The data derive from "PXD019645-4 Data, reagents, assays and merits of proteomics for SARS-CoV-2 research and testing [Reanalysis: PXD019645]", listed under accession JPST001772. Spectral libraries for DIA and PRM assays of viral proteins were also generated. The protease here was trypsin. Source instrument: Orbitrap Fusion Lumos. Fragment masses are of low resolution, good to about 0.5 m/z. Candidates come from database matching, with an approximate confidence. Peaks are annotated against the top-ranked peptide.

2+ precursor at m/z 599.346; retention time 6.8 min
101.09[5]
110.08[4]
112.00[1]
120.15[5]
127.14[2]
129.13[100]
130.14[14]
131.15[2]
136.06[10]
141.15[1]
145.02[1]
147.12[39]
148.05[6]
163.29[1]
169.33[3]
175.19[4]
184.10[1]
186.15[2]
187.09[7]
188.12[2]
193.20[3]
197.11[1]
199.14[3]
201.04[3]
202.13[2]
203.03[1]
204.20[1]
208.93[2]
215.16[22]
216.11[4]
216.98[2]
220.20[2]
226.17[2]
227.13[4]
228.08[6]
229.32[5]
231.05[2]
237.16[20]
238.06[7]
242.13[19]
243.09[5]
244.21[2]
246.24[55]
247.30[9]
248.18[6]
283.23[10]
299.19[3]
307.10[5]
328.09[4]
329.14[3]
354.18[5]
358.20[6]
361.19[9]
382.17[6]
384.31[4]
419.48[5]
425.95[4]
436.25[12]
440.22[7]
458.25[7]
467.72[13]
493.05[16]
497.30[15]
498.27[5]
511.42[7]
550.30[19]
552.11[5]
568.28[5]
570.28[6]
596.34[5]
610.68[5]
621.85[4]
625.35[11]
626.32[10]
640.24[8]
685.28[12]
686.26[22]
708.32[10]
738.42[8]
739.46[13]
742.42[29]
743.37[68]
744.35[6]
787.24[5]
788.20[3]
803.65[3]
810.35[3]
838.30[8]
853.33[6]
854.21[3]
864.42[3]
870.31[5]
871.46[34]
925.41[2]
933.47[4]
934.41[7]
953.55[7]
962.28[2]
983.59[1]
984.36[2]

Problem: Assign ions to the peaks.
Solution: [(129.13, "y1-18"), (147.12, "y1"), (187.09, "a2"), (197.11, "b2-18"), (215.16, "b2"), (246.24, "y2"), (361.19, "y3"), (436.25, "y8^2"), (550.30, "y10^2"), (570.28, "y5-18"), (685.28, "y6"), (738.42, "b7"), (742.42, "y7")]

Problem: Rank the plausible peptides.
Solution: VDLKGPQVDVK, probability 0.99

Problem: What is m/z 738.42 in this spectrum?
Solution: For m/z 738.42, the assignment is b7: the first 7 residues (VDLKGPQ), charge 1+.

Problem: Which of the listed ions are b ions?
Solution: b2 and b7.